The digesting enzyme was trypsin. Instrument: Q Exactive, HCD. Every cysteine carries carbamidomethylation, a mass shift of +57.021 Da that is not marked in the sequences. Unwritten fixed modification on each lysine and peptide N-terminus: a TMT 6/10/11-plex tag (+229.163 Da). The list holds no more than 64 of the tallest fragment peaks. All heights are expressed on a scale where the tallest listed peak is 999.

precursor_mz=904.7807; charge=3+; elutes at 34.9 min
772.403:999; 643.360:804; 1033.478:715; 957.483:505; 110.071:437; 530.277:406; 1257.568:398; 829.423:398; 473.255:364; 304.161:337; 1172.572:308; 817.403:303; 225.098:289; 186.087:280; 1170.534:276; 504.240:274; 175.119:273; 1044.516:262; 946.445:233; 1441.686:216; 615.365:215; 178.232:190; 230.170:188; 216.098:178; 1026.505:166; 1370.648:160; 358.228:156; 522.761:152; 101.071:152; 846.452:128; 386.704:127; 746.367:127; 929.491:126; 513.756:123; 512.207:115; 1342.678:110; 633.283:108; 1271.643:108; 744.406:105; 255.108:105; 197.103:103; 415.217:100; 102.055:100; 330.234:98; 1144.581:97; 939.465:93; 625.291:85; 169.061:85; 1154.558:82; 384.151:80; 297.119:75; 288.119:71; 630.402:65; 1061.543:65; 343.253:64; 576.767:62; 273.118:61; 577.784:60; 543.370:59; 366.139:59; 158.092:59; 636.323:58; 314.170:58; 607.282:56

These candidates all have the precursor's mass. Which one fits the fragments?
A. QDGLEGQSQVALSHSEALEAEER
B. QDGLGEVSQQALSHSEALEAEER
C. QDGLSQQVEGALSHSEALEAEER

The peptide is QDGLEGQSQVALSHSEALEAEER (A).

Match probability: 99%
Marked peaks: 101.07 is Q immonium, 102.06 is E immonium, 110.07 is H immonium, 158.09 is y1-NH3+, 175.12 is y1+, 186.09 is GQ internal, 197.10 is SH-CO internal, 216.10 is QS internal, 225.10 is SH internal, 230.17 is cleaved tag, 255.11 is GQS-H2O internal, 273.12 is GQS internal, 288.12 is SEA internal, 304.16 is y2+, 314.17 is EAL internal, 330.23 is a1+, 358.23 is b1+, 473.26 is b2+, 504.24 is y4+, 530.28 is b3+, 576.77 is y10-H2O++, 615.37 is a4+, 633.28 is y5+, 643.36 is b4+, 744.41 is a5+, 746.37 is y6+, 772.40 is b5+, 817.40 is y7+, 829.42 is b6+, 929.49 is a7+, 939.47 is b7-H2O+, 946.45 is y8+, 957.48 is b7+, 1026.51 is b8-H2O+, 1033.48 is y9+, 1044.52 is b8+, 1144.58 is a9+, 1154.56 is b9-H2O+, 1170.53 is y10+, 1172.57 is b9+, 1257.57 is y11+, 1271.64 is b10+, 1342.68 is b11+, 1370.65 is y12+, 1441.69 is y13+